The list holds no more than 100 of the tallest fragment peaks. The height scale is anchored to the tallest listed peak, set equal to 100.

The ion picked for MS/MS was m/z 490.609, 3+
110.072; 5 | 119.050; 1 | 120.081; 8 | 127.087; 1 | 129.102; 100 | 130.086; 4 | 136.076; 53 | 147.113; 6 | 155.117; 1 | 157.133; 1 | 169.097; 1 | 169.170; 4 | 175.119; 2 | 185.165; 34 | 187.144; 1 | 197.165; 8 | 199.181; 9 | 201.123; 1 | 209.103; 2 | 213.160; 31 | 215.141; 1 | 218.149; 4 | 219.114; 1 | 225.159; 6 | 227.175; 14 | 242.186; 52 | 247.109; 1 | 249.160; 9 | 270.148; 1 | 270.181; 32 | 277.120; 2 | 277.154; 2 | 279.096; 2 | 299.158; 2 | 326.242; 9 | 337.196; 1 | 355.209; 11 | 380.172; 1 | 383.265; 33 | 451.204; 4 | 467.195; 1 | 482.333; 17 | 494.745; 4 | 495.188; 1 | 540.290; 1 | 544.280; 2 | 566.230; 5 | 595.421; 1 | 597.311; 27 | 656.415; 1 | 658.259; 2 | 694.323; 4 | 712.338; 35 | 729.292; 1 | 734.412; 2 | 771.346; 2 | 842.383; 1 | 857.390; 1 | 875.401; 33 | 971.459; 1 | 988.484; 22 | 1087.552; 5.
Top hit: [+57.0215]-VLLVLYDGGQHAK
How sure: moderate, 70%
Other possibilities: none
Precursor neutral mass: 1468.805 Da
Assigned peaks: 110.072 is imm H, 129.102 is a1, 130.086 is y1-NH3, 136.076 is imm Y, 147.113 is y1, 185.165 is internal LV-CO, 199.181 is internal LL-CO, 201.123 is y2-NH3, 209.103 is internal HA, 213.160 is internal LV, 218.149 is y2, 227.175 is internal LL, 242.186 is a2, 249.160 is internal LY-CO, 270.181 is b2, 277.154 is internal LY, 279.096 is internal YD, 299.158 is y6++, 326.242 is internal LLV, 337.196 is y3-H2O, 355.209 is y3, 383.265 is b3, 482.333 is b4, 494.745 is y9++, 540.290 is y5, 544.280 is y10++, 595.421 is b5, 597.311 is y6, 694.323 is y7-H2O, 712.338 is y7, 857.390 is y8-H2O, 875.401 is y8, 971.459 is y9-NH3, 988.484 is y9, 1087.552 is y10

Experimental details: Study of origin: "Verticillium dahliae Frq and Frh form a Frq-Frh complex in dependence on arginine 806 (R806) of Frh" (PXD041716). Sample: Verticillium dahliae JR2. Sample conditions: strain: JR2; material: mycelium; medium: simulated xylem medium; time: 2 days; extract: GFP pull-down eluate. The proteins had been digested by trypsin. The instrument in this experiment was Q Exactive HF. Processing: isotope clusters collapsed and converted to charge 1; other peaks left as measured.